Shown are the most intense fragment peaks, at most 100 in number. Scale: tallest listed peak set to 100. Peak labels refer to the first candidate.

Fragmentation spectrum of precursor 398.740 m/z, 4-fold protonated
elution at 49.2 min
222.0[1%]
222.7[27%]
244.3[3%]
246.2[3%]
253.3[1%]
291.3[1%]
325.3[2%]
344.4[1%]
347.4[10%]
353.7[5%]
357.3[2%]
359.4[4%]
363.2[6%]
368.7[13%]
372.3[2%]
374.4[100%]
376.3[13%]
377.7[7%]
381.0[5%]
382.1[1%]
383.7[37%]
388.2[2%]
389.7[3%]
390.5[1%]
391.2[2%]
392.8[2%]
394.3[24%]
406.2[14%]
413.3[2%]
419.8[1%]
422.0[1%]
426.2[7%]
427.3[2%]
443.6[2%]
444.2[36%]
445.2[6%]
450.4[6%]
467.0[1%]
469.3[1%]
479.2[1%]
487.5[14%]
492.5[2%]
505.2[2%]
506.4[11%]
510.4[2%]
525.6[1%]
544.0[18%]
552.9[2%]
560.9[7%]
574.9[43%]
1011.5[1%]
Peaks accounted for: [(246.2, "y_2 +AR"), (347.4, "y_3 +T"), (444.2, "y_4 +P"), (222.7, "y_4++"), (413.3, "b_6++"), (506.4, "b_7++ +W"), (574.9, "b_8++ +H"), (383.7, "b_8+++"), (426.2, "y_4-H2O"), (394.3, "precursor-H2O++++"), (427.3, "y_4-H2O isotope"), (445.2, "y_4 isotope")]
Peptide candidates:
1) (+229.16)-RVGIVAWHPTAR (99%)
Matched intensity: 45% | Bonds covered: 5 of 11 | Protein: Coronin-1C (Coro1c, Q9WUM4) | Location: 132-143 | Taxon: Mus musculus | Observed mass: 1590.931 Da | Residues whose order the peaks leave open: R1-A6, A11-R12

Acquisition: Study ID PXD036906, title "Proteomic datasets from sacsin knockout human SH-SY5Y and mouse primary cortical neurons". The sample was prepared from Mus musculus. Cleaved with trypsin. Ion dissociation was performed by CID. The fragment scans are low resolution (about ±0.5 m/z).